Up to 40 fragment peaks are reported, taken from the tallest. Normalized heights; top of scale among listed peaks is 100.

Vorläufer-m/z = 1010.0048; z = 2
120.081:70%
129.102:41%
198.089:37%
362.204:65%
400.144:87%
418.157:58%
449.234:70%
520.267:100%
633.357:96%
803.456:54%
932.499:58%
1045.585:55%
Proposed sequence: SDNTLQEWLEAVLASSQK (0.90)
Chemical formula: C87H139N23O32; Error: -0.3 ppm; Matched intensity: 87%; Bonds covered: 8 of 17; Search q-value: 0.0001; Source protein: Protein FAM151A (Fam151a, Q8QZW3); Position in protein: 125-142; Neutral mass: 2017.995 Da; Residues the ladder does not order: S1-T4, L5-W8, A11-V12, S16-K18
Fragment annotation:
362.204 y3
449.234 y4
520.267 y5
633.357 y6
803.456 y8
932.499 y9
1045.585 y10
418.157 b4
129.102 y1-18
400.144 b4-18

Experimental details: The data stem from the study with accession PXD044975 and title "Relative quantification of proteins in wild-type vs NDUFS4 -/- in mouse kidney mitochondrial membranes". The specimen is from Mus musculus. Conditions of this sample: material: kidney mitochondrial membranes; genotype: Ndufs4 knockout (-/-); health: Leigh syndrome model; time: age 4-5 weeks. Digested with trypsin. MS2 spectra: HCD, acquired on Q Exactive HF.